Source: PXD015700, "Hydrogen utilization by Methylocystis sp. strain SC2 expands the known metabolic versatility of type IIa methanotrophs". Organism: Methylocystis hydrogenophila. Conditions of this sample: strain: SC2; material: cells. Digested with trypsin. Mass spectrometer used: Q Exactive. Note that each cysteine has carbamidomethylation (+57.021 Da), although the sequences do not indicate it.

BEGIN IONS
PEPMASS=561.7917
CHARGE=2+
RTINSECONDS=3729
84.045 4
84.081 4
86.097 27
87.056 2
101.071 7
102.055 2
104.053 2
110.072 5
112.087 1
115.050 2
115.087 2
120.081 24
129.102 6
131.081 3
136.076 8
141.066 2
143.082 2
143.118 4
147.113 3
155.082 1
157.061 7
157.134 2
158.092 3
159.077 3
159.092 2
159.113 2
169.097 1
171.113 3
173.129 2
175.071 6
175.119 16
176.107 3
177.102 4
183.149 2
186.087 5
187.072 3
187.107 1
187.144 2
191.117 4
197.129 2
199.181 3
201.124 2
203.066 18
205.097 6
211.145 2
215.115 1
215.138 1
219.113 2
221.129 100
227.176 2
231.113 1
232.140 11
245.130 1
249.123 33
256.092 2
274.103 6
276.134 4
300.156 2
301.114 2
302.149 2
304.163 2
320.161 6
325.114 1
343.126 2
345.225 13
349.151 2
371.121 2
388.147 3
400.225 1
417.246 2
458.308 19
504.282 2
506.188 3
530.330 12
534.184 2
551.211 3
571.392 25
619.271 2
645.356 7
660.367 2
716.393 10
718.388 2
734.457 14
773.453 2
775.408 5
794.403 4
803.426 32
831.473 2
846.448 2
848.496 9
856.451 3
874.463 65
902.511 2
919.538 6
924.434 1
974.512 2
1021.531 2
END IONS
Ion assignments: y(1) = 175.12, y(2) = 304.16, y(3) = 417.25, y(4) = 530.33, y(5) = 645.36, y(6) = 716.39, y(7) = 803.43, y(8) = 874.46, y(9) = 1021.53, b(2) = 249.12, b(3) = 320.16, y(1)-17 = 158.09, y(8)-18 = 856.45, b(2)-18 = 231.11, b(3)-18 = 302.15, a(2) = 221.13, internal AS-28 = 131.08, internal AS-18 = 141.07, internal AS = 159.08, internal AD = 187.07, internal FA-28 = 191.12, internal LL-28 = 199.18, internal FA = 219.11, internal LL = 227.18, internal ADL = 300.16, Imm-E-18 = 84.05, Imm-L/I = 86.10, Imm-E = 102.06, Imm-R-17 = 112.09, Imm-F = 120.08
Assignment: TFASADLLER
P(correct): 99%
Other candidates: none found
Modifications: none
Elemental formula: C49H79N13O17
Explained intensity: 57%
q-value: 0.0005
Looks chimeric with: SDANYLIIGR [z=2] - b(2) = 203.07, y(2) = 232.14, b(3) = 274.10, y(3) = 345.23, b(4) = 388.15, y(4) = 458.31, b(5) = 551.21, y(5) = 571.39, y(6) = 734.46, y(7) = 848.50, y(8) = 919.54